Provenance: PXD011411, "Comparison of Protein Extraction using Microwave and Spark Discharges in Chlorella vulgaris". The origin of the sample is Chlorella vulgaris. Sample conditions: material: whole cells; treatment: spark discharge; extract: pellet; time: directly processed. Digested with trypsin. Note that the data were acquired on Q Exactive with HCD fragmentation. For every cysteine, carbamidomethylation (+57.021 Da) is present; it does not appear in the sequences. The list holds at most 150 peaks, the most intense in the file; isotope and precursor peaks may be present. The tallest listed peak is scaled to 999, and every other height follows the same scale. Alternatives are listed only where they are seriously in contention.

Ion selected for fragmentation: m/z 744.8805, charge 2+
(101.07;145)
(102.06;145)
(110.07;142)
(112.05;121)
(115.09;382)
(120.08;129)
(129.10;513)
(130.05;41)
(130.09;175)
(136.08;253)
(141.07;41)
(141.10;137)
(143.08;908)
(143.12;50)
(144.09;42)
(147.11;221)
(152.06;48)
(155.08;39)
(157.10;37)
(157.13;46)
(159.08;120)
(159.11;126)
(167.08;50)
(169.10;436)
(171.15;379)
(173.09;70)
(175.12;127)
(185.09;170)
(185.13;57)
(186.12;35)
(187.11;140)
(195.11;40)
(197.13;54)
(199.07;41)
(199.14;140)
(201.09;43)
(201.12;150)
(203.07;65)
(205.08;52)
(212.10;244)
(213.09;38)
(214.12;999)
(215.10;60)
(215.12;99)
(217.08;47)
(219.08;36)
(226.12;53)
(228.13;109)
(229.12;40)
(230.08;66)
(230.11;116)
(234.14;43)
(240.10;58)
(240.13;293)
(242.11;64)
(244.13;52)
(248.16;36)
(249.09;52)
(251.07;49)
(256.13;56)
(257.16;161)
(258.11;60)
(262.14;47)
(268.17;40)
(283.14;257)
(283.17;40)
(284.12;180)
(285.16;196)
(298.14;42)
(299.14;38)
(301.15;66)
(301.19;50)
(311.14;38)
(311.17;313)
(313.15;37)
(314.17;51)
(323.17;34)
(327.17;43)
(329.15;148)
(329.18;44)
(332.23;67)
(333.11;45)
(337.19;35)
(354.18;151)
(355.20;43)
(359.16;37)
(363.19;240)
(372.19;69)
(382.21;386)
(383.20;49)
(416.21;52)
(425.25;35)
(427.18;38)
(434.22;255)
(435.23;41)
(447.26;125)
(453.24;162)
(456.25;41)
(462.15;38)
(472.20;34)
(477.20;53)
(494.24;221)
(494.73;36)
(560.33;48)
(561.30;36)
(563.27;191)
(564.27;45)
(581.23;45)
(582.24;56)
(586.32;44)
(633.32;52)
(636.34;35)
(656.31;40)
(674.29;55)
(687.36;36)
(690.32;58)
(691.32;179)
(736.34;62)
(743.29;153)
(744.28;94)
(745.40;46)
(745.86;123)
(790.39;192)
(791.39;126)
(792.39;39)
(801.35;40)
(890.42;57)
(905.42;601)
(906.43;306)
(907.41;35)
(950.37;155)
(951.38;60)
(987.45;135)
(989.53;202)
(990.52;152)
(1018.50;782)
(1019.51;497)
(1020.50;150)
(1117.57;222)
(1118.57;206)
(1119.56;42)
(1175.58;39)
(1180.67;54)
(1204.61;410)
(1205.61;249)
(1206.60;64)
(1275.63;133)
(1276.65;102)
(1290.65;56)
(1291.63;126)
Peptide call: AAAASVLDVQEATDK [0.99]
Mods: none
Molecular formula: C62H105N17O25
Calculated monoisotopic mass: 1487.7468 Da
Mass error: -0.2 ppm
Explained intensity: 60%
Organism: Chlorella vulgaris
Observed mass: 1487.746 Da
Order not fixed by the main ion series: none
Fragment ions: 101.07 [Imm-Q] | 102.06 [Imm-E] | 115.09 [a2] | 129.10 [y1-H2O] | 130.09 [y1-NH3] | 141.07 [internal AS-H2O] | 143.08 [b2] | 144.09 [b2 isotope] | 147.11 [y1] | 155.08 [internal AT-H2O] | 159.08 [internal AS] | 159.11 [internal SV-CO] | 169.10 [internal SV-H2O] | 173.09 [internal AT] | 186.12 [a3] | 187.11 [internal SV] | 199.07 [internal TD-H2O] | 201.09 [internal EA] | 201.12 [internal LD-CO] | 212.10 [internal AAS-H2O] | 214.12 [b3] | 215.10 [internal DV] | 215.12 [b3 isotope] | 217.08 [internal TD] | 228.13 [internal VQ] | 229.12 [internal LD] | 230.11 [internal AAS] | 240.10 [internal QE-H2O] | 244.13 [y2-H2O] | 257.16 [a4] | 258.11 [internal QE] | 262.14 [y2] | 285.16 [b4] | 301.15 [internal AAAS] | 329.15 [internal QEA] | 329.18 [internal AASV] | 354.18 [b5-H2O] | 363.19 [y3] | 372.19 [b5] | 416.21 [y4-H2O] | 434.22 [y4] | 435.23 [y4 isotope] | 453.24 [b6-H2O] | 456.25 [internal LDVQ] | 472.20 [internal DVQE] | 563.27 [y5] | 564.27 [y5 isotope] | 674.29 [y6-NH3] | 691.32 [y6] | 790.39 [y7] | 791.39 [y7 isotope] | 792.39 [y7 2nd isotope] | 905.42 [y8] | 906.43 [y8 isotope] | 1018.50 [y9] | 1019.51 [y9 isotope] | 1117.57 [y10] | 1118.57 [y10 isotope] | 1204.61 [y11] | 1205.61 [y11 isotope] | 1275.63 [y12]